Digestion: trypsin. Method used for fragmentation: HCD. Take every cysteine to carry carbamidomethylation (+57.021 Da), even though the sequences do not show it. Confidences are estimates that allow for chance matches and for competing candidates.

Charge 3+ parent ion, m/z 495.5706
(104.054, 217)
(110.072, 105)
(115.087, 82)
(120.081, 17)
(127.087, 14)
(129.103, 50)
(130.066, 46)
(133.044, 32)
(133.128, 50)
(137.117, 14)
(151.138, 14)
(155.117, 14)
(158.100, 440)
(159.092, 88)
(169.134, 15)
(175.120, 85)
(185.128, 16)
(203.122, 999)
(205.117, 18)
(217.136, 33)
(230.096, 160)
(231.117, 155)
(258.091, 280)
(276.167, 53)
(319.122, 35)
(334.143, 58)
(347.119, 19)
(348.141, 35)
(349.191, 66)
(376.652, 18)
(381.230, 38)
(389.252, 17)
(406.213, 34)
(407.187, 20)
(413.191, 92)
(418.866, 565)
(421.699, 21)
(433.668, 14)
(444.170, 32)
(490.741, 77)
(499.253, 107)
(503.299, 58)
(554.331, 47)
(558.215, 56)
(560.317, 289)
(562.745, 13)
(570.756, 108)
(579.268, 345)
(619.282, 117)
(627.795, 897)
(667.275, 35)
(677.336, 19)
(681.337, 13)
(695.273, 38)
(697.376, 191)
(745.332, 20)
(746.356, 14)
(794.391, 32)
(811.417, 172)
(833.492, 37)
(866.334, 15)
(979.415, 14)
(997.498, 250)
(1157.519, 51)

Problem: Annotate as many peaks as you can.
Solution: 175.120 y1 +R | 276.167 y2 +T | 389.252 y3 +I | 503.299 y4 +N | 560.317 y5 +G | 697.376 y6 +H | 349.191 y6^2+ | 811.417 y7 +N | 406.213 y7^2+ | 997.498 y8 +W | 499.253 y8^2+ | 579.268 y9^2+ +C | 627.795 y10^2+ +P | 418.866 y10^3+ | 677.336 y11^2+ +V | 231.117 b2 +MV | 794.391 y7-NH3 | 490.741 y8-NH3^2+ | 570.756 y9-NH3^2+ | 619.282 y10-NH3^2+ | 203.122 a2 | 230.096 internal PC-CO | 258.091 internal PC | 319.122 internal CW-CO | 347.119 internal CW | 444.170 internal PCW | 558.215 internal PCWN | 695.273 internal PCWNH | 104.054 imm M | 110.072 imm H | 133.044 imm C(cam) | 159.092 imm W

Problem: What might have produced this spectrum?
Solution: MVPCWNHGNITR
Confidence in the match: 99%